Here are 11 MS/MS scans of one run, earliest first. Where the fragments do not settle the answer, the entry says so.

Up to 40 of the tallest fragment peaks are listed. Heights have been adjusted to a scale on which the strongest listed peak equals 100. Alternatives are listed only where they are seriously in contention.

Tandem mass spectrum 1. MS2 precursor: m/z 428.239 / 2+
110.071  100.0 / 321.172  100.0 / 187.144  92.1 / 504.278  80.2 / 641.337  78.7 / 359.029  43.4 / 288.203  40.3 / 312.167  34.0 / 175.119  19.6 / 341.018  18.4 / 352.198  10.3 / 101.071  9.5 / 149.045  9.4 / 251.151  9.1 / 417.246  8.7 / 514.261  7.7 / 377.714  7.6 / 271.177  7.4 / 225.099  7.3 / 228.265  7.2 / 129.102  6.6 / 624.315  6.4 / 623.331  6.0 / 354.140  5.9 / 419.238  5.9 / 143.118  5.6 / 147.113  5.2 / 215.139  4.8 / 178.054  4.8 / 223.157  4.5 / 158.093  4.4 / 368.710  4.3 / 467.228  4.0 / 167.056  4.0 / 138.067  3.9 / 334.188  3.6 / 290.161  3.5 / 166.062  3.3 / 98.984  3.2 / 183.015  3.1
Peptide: TLHSEIR (99%)
Formula: C36H62N12O12 | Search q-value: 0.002 | Order not shown by the fragments: none
Matched peaks:
110.071  100.0 imm(H) / 321.172  100.0 y(5)²⁺ / 187.144  92.1 a(2) / 504.278  80.2 y(4) / 641.337  78.7 y(5) / 359.029  43.4 ? / 288.203  40.3 y(2) / 312.167  34.0 y(5)-H2O²⁺ / 175.119  19.6 y(1) / 341.018  18.4 ? / 352.198  10.3 b(3) / 101.071  9.5 ? / 149.045  9.4 ? / 251.151  9.1 int. LH / 417.246  8.7 y(3) / 514.261  7.7 ? / 377.714  7.6 y(6)²⁺ / 271.177  7.4 y(2)-NH3 / 225.099  7.3 int. HS / 228.265  7.2 ? / 129.102  6.6 ? / 624.315  6.4 y(5)-NH3 / 623.331  6.0 y(5)-H2O / 354.140  5.9 int. HSE / 419.238  5.9 prec-H2O²⁺ / 143.118  5.6 ? / 147.113  5.2 ? / 215.139  4.8 b(2) / 178.054  4.8 ? / 223.157  4.5 int. LH-CO / 158.093  4.4 y(1)-NH3 / 368.710  4.3 y(6)-H2O²⁺ / 467.228  4.0 int. LHSE / 167.056  4.0 ? / 138.067  3.9 ? / 334.188  3.6 b(3)-H2O / 290.161  3.5 ? / 166.062  3.3 ? / 98.984  3.2 ? / 183.015  3.1 ?

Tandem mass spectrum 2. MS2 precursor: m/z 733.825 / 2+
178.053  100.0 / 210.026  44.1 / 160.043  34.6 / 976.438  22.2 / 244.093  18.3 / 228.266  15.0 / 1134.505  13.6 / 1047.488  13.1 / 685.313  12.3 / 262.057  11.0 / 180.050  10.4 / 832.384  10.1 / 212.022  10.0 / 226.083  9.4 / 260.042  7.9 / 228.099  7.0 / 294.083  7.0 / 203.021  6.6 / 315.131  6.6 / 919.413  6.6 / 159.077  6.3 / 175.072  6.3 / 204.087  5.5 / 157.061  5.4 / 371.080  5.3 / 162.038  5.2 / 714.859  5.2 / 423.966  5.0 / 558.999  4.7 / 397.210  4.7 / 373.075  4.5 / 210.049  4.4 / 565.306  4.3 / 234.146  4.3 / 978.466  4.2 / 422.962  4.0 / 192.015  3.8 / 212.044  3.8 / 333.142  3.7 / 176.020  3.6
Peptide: SSSASAGSFGGSSYSK (99%)
Formula: C60H91N17O26 | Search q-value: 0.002 | Order not shown by the fragments: S3-A4, G10-S13, S15-K16
Matched peaks:
178.053  100.0 ? / 210.026  44.1 ? / 160.043  34.6 ? / 976.438  22.2 y(10) / 244.093  18.3 b(3)-H2O / 228.266  15.0 ? / 1134.505  13.6 y(12) / 1047.488  13.1 y(11) / 685.313  12.3 y(7) / 262.057  11.0 ? / 180.050  10.4 ? / 832.384  10.1 y(8) / 212.022  10.0 ? / 226.083  9.4 ? / 260.042  7.9 ? / 228.099  7.0 ? / 294.083  7.0 ? / 203.021  6.6 ? / 315.131  6.6 b(4)-H2O / 919.413  6.6 y(9) / 159.077  6.3 ? / 175.072  6.3 b(2) / 204.087  5.5 ? / 157.061  5.4 b(2)-H2O / 371.080  5.3 ? / 162.038  5.2 ? / 714.859  5.2 ? / 423.966  5.0 ? / 558.999  4.7 ? / 397.210  4.7 y(3) / 373.075  4.5 ? / 210.049  4.4 ? / 565.306  4.3 ? / 234.146  4.3 y(2) / 978.466  4.2 ? / 422.962  4.0 ? / 192.015  3.8 ? / 212.044  3.8 ? / 333.142  3.7 b(4) / 176.020  3.6 ?

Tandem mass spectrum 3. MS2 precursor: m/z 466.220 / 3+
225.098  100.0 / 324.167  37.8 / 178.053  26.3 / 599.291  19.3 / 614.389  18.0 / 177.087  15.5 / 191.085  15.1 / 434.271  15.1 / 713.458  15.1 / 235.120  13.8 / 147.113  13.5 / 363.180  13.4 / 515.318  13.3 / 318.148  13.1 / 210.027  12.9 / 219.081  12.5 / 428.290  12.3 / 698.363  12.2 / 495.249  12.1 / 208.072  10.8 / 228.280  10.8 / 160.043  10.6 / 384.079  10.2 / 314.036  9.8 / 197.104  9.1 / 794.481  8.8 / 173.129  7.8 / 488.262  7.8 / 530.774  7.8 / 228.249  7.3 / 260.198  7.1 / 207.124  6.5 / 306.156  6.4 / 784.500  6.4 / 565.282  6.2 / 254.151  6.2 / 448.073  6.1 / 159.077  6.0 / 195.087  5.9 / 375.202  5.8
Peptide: SHVFQVPHGAC(+57.02)SA (99%)
Formula: C60H89N19O18S | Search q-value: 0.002 | Order not shown by the fragments: S1-H2, F4-Q5, P7-G9, S12-A13
Matched peaks:
225.098  100.0 b(2) / 324.167  37.8 b(3) / 178.053  26.3 ? / 599.291  19.3 b(5) / 614.389  18.0 ? / 177.087  15.5 y(2) / 191.085  15.1 ? / 434.271  15.1 ? / 713.458  15.1 ? / 235.120  13.8 int. PH / 147.113  13.5 ? / 363.180  13.4 int. PHGA / 515.318  13.3 ? / 318.148  13.1 ? / 210.027  12.9 ? / 219.081  12.5 ? / 428.290  12.3 ? / 698.363  12.2 b(6) / 495.249  12.1 b(9)²⁺ / 208.072  10.8 ? / 228.280  10.8 ? / 160.043  10.6 ? / 384.079  10.2 ? / 314.036  9.8 ? / 197.104  9.1 a(2) / 794.481  8.8 ? / 173.129  7.8 ? / 488.262  7.8 ? / 530.774  7.8 b(10)²⁺ / 228.249  7.3 ? / 260.198  7.1 ? / 207.124  6.5 int. PH-CO / 306.156  6.4 b(3)-H2O / 784.500  6.4 ? / 565.282  6.2 ? / 254.151  6.2 ? / 448.073  6.1 ? / 159.077  6.0 y(2)-H2O / 195.087  5.9 int. HG / 375.202  5.8 int. VFQ

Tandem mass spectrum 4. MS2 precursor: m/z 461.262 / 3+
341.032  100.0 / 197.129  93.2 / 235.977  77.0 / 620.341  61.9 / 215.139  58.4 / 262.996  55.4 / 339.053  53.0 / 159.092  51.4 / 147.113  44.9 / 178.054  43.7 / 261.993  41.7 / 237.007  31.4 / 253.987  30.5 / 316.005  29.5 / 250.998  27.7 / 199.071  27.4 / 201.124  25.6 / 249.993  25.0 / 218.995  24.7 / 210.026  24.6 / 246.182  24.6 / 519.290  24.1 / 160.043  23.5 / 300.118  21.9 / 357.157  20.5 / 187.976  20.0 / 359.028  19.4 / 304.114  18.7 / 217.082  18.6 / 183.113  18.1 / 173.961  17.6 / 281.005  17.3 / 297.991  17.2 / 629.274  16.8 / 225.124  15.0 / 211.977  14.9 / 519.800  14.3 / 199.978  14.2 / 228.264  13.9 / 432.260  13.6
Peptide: unassigned

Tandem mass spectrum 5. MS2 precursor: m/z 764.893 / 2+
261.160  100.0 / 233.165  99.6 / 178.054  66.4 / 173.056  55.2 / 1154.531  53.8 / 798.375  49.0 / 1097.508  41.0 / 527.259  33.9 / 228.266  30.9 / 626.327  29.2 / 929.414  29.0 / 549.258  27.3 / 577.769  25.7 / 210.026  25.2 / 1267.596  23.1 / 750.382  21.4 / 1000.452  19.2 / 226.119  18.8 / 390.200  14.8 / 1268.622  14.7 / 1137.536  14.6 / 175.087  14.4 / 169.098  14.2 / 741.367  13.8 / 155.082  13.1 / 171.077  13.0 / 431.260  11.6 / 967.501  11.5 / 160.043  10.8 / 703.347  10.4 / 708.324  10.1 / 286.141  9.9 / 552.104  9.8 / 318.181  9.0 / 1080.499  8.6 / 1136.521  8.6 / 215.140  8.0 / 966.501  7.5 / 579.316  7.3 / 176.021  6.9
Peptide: IFLGPAMGDVHNEK picked at isotope +1 (90%)
Formula: C68H106N18O20S | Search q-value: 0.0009 | Order not shown by the fragments: I1-F2, G8-D9, N12-K14
Matched peaks:
261.160  100.0 b(2) / 233.165  99.6 a(2) / 178.054  66.4 ? / 173.056  55.2 int. GD / 1154.531  53.8 y(11) / 798.375  49.0 y(7) / 1097.508  41.0 y(10) / 527.259  33.9 y(4) / 228.266  30.9 ? / 626.327  29.2 y(5) / 929.414  29.0 y(8) / 549.258  27.3 y(10)²⁺ / 577.769  25.7 y(11)²⁺ / 210.026  25.2 ? / 1267.596  23.1 ? / 750.382  21.4 ? / 1000.452  19.2 y(9) / 226.119  18.8 int. GPA / 390.200  14.8 y(3) / 1268.622  14.7 ? / 1137.536  14.6 ? / 175.087  14.4 ? / 169.098  14.2 int. PA / 741.367  13.8 ? / 155.082  13.1 int. GP / 171.077  13.0 ? / 431.260  11.6 ? / 967.501  11.5 ? / 160.043  10.8 ? / 703.347  10.4 ? / 708.324  10.1 ? / 286.141  9.9 ? / 552.104  9.8 ? / 318.181  9.0 int. FLG / 1080.499  8.6 ? / 1136.521  8.6 y(11)-H2O / 215.140  8.0 ? / 966.501  7.5 ? / 579.316  7.3 ? / 176.021  6.9 ?

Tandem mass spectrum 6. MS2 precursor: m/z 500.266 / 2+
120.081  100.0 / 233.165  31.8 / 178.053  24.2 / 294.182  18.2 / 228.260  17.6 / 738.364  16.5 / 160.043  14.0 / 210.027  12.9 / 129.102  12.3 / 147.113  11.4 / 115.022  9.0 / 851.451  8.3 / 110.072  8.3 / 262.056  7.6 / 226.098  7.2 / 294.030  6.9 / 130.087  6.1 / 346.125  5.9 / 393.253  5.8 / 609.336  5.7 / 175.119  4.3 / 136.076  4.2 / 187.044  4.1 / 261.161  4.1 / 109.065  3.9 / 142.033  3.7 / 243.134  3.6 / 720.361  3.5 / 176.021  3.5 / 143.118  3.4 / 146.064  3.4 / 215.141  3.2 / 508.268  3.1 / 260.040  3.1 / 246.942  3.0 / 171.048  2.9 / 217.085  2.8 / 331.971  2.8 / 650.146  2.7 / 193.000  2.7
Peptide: FLETDVFK picked at isotope +1 (99%)
Formula: C48H71N9O14 | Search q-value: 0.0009 | Order not shown by the fragments: none
Matched peaks:
120.081  100.0 imm(F) / 233.165  31.8 a(2) / 178.053  24.2 ? / 294.182  18.2 y(2) / 228.260  17.6 ? / 738.364  16.5 y(6) / 160.043  14.0 ? / 210.027  12.9 ? / 129.102  12.3 y(1)-H2O / 147.113  11.4 y(1) / 115.022  9.0 ? / 851.451  8.3 y(7) / 110.072  8.3 ? / 262.056  7.6 ? / 226.098  7.2 ? / 294.030  6.9 ? / 130.087  6.1 y(1)-NH3 / 346.125  5.9 int. ETD / 393.253  5.8 y(3) / 609.336  5.7 y(5) / 175.119  4.3 ? / 136.076  4.2 ? / 187.044  4.1 ? / 261.161  4.1 b(2) / 109.065  3.9 ? / 142.033  3.7 ? / 243.134  3.6 int. LE / 720.361  3.5 y(6)-H2O / 176.021  3.5 ? / 143.118  3.4 ? / 146.064  3.4 ? / 215.141  3.2 int. LE-CO / 508.268  3.1 y(4) / 260.040  3.1 ? / 246.942  3.0 ? / 171.048  2.9 ? / 217.085  2.8 ? / 331.971  2.8 ? / 650.146  2.7 ? / 193.000  2.7 ?

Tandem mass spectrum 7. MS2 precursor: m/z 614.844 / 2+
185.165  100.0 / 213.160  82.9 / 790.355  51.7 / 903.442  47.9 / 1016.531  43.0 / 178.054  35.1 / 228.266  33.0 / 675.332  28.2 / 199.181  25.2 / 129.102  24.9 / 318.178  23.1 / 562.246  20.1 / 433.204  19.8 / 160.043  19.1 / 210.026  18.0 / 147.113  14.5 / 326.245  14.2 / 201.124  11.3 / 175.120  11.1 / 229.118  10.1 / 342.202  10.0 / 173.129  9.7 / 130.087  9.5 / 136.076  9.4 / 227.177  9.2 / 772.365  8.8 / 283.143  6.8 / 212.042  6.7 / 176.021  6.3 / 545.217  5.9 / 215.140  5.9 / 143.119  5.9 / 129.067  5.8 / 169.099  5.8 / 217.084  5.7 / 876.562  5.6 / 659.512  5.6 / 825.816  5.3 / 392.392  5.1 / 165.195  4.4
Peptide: LVILDLEN(+0.98)NGK (90%); alternatively LVILDLENN(+0.98)GK (10%)
The peaks do not settle the modification site.
Formula: C54H93N13O19 | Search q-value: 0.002 | Order not shown by the fragments: L1-V2, N9-G10
Matched peaks for the first candidate:
185.165  100.0 a(2) / 213.160  82.9 b(2) / 790.355  51.7 y(7) / 903.442  47.9 y(8) / 1016.531  43.0 y(9) / 178.054  35.1 ? / 228.266  33.0 ? / 675.332  28.2 y(6) / 199.181  25.2 int. IL-CO / 129.102  24.9 y(1)-H2O / 318.178  23.1 y(3) / 562.246  20.1 y(5) / 433.204  19.8 y(4) / 160.043  19.1 ? / 210.026  18.0 ? / 147.113  14.5 y(1) / 326.245  14.2 b(3) / 201.124  11.3 int. LD-CO / 175.120  11.1 ? / 229.118  10.1 int. LD / 342.202  10.0 int. ILD / 173.129  9.7 ? / 130.087  9.5 y(1)-NH3 / 136.076  9.4 ? / 227.177  9.2 int. IL / 772.365  8.8 ? / 283.143  6.8 ? / 212.042  6.7 ? / 176.021  6.3 ? / 545.217  5.9 y(5)-NH3 / 215.140  5.9 ? / 143.119  5.9 ? / 129.067  5.8 ? / 169.099  5.8 ? / 217.084  5.7 ? / 876.562  5.6 ? / 659.512  5.6 ? / 825.816  5.3 ? / 392.392  5.1 ? / 165.195  4.4 ?

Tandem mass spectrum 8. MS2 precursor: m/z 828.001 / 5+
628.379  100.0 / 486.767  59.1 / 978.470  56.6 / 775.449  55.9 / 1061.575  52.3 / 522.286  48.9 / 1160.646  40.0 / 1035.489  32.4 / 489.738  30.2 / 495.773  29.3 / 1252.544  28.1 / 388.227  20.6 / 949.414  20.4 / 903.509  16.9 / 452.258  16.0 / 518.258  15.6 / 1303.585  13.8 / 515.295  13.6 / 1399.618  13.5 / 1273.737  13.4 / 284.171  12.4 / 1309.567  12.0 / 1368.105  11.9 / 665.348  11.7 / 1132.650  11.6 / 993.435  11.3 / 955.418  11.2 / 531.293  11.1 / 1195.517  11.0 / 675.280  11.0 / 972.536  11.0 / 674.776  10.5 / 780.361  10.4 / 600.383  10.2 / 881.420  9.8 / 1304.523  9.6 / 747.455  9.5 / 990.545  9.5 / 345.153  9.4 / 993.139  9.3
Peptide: RAVTSLFQSAVIQESGSTTHH(+57.02)EVDVFGGC(+57.02)PTDFSFHK (30%); alternatively RAVTSLFQSAVIQESGSTTH(+57.02)HEVDVFGGC(+57.02)PTDFSFHK (30%); alternatively RAVTSLFQSAVIQESGSTTHHE(+57.02)VDVFGGC(+57.02)PTDFSFHK (5%)
The peaks do not settle the modification site.
Matched peaks for the first candidate:
628.379  100.0 b(6) / 486.767  59.1 b(9)-H2O²⁺ / 978.470  56.6 y(8) / 775.449  55.9 b(7) / 1061.575  52.3 b(10) / 522.286  48.9 b(10)-H2O²⁺ / 1160.646  40.0 b(11) / 1035.489  32.4 ? / 489.738  30.2 y(8)²⁺ / 495.773  29.3 b(9)²⁺ / 1252.544  28.1 y(11) / 388.227  20.6 b(7)²⁺ / 949.414  20.4 ? / 903.509  16.9 b(8) / 452.258  16.0 b(8)²⁺ / 518.258  15.6 ? / 1303.585  13.8 y(23)²⁺ / 515.295  13.6 b(5) / 1399.618  13.5 y(12) / 1273.737  13.4 b(12) / 284.171  12.4 y(2) / 1309.567  12.0 ? / 1368.105  11.9 y(24)²⁺ / 665.348  11.7 y(5) / 1132.650  11.6 a(11) / 993.435  11.3 ? / 955.418  11.2 ? / 531.293  11.1 b(10)²⁺ / 1195.517  11.0 y(10) / 675.280  11.0 ? / 972.536  11.0 b(9)-H2O / 674.776  10.5 ? / 780.361  10.4 y(6) / 600.383  10.2 a(6) / 881.420  9.8 y(7) / 1304.523  9.6 ? / 747.455  9.5 a(7) / 990.545  9.5 b(9) / 345.153  9.4 ? / 993.139  9.3 ?

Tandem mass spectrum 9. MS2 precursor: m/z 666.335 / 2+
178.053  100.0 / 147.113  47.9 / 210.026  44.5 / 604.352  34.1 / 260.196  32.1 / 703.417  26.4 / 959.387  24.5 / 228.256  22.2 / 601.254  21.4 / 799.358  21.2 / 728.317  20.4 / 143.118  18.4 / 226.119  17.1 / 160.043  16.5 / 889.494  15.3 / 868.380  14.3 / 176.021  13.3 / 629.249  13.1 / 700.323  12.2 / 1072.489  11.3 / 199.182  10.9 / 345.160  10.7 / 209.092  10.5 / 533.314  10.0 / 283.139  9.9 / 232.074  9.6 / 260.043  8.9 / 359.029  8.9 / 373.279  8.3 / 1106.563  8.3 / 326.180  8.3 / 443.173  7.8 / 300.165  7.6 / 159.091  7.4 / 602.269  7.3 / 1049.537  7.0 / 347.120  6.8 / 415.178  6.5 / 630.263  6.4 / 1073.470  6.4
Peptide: KN(-17.03)GC(+57.02)WVAC(+57.02)ILK (75%)
Matched peaks:
178.053  100.0 ? / 147.113  47.9 y(1) / 210.026  44.5 ? / 604.352  34.1 y(5) / 260.196  32.1 y(2) / 703.417  26.4 y(6) / 959.387  24.5 b(8) / 228.256  22.2 ? / 601.254  21.4 a(5) / 799.358  21.2 b(7) / 728.317  20.4 b(6) / 143.118  18.4 ? / 226.119  17.1 b(2) / 160.043  16.5 ? / 889.494  15.3 y(7) / 868.380  14.3 ? / 176.021  13.3 ? / 629.249  13.1 b(5) / 700.323  12.2 a(6) / 1072.489  11.3 b(9) / 199.182  10.9 ? / 345.160  10.7 int. AC(+57.02)I / 209.092  10.5 b(2)-NH3 / 533.314  10.0 y(4) / 283.139  9.9 b(3) / 232.074  9.6 int. AC(+57.02) / 260.043  8.9 ? / 359.029  8.9 ? / 373.279  8.3 y(3) / 1106.563  8.3 y(9) / 326.180  8.3 ? / 443.173  7.8 b(4) / 300.165  7.6 ? / 159.091  7.4 imm(W) / 602.269  7.3 ? / 1049.537  7.0 y(8) / 347.120  6.8 int. C(+57.02)W / 415.178  6.5 a(4) / 630.263  6.4 ? / 1073.470  6.4 ?

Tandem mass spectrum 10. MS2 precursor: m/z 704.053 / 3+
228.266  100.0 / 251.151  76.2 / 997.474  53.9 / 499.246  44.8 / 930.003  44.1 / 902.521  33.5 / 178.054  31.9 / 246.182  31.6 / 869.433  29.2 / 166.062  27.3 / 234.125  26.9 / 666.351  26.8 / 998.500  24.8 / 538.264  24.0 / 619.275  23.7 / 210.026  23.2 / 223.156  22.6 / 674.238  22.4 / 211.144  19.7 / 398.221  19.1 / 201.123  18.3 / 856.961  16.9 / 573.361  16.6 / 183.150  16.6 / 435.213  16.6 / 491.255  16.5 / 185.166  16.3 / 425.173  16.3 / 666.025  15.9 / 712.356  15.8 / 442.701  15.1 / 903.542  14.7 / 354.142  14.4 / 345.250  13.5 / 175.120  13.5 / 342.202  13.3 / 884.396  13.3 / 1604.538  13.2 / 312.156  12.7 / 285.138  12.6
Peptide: LHFAREDQPIDTLLDVVK picked at isotope +1 (99%)
Formula: C95H153N25O29 | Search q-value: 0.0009 | Order not shown by the fragments: A4-D7, P9-I10, D11-T12, L14-D15, V17-K18
Matched peaks:
228.266  100.0 ? / 251.151  76.2 b(2) / 997.474  53.9 b(8) / 499.246  44.8 b(8)²⁺ / 930.003  44.1 y(16)²⁺ / 902.521  33.5 y(8) / 178.054  31.9 ? / 246.182  31.6 y(2) / 869.433  29.2 b(7) / 166.062  27.3 ? / 234.125  26.9 ? / 666.351  26.8 ? / 998.500  24.8 ? / 538.264  24.0 ? / 619.275  23.7 ? / 210.026  23.2 ? / 223.156  22.6 a(2) / 674.238  22.4 ? / 211.144  19.7 int. PI / 398.221  19.1 b(3) / 201.123  18.3 ? / 856.961  16.9 ? / 573.361  16.6 y(5) / 183.150  16.6 int. PI-CO / 435.213  16.6 b(7)²⁺ / 491.255  16.5 ? / 185.166  16.3 ? / 425.173  16.3 ? / 666.025  15.9 y(17)³⁺ / 712.356  15.8 b(12)²⁺ / 442.701  15.1 ? / 903.542  14.7 ? / 354.142  14.4 ? / 345.250  13.5 y(3) / 175.120  13.5 ? / 342.202  13.3 int. LLD / 884.396  13.3 ? / 1604.538  13.2 ? / 312.156  12.7 ? / 285.138  12.6 ?

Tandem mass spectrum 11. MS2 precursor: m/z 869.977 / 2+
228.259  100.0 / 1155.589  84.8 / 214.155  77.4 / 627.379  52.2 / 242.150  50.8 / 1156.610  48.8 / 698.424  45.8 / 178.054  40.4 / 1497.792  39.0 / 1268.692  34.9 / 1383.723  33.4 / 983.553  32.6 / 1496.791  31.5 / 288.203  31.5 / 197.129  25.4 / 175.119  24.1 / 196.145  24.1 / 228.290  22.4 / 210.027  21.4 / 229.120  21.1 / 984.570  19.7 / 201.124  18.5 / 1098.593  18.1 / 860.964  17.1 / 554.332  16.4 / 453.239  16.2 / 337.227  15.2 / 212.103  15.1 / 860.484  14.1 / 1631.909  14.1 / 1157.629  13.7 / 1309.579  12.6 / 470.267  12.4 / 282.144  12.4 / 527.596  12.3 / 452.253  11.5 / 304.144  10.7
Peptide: QIIDLGDDGIAPLEIR picked at isotope +1 (99%)
Formula: C76H128N20O26 | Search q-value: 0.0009 | Order not shown by the fragments: Q1-I2, D8-I10, P12-E14
Matched peaks:
228.259  100.0 ? / 1155.589  84.8 y(11) / 214.155  77.4 a(2) / 627.379  52.2 y(5) / 242.150  50.8 b(2) / 1156.610  48.8 ? / 698.424  45.8 y(6) / 178.054  40.4 ? / 1497.792  39.0 y(14) iso1 / 1268.692  34.9 y(12) / 1383.723  33.4 y(13) / 983.553  32.6 y(9) / 1496.791  31.5 y(14) / 288.203  31.5 y(2) / 197.129  25.4 ? / 175.119  24.1 y(1) / 196.145  24.1 ? / 228.290  22.4 ? / 210.027  21.4 ? / 229.120  21.1 int. ID / 984.570  19.7 ? / 201.124  18.5 int. ID-CO / 1098.593  18.1 y(10) / 860.964  17.1 prec-NH3²⁺ / 554.332  16.4 ? / 453.239  16.2 b(4)-NH3 / 337.227  15.2 b(3)-H2O / 212.103  15.1 ? / 860.484  14.1 prec-H2O²⁺ / 1631.909  14.1 ? / 1157.629  13.7 ? / 1309.579  12.6 ? / 470.267  12.4 b(4) / 282.144  12.4 ? / 527.596  12.3 ? / 452.253  11.5 b(4)-H2O / 304.144  10.7 ?

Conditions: The sample was sourced from Temnothorax nylanderi. Haemolymph in ammonium bicarbonate, reduced (DTT), alkylated (iodoacetamide), LysC/trypsin digested, C18 StageTip; nanoLC 50 cm C18, 90 min gradient, Orbitrap Exploris 480 Top20 DDA with HCD. Protein digestion was performed with trypsin. Precursor fragmentation: HCD.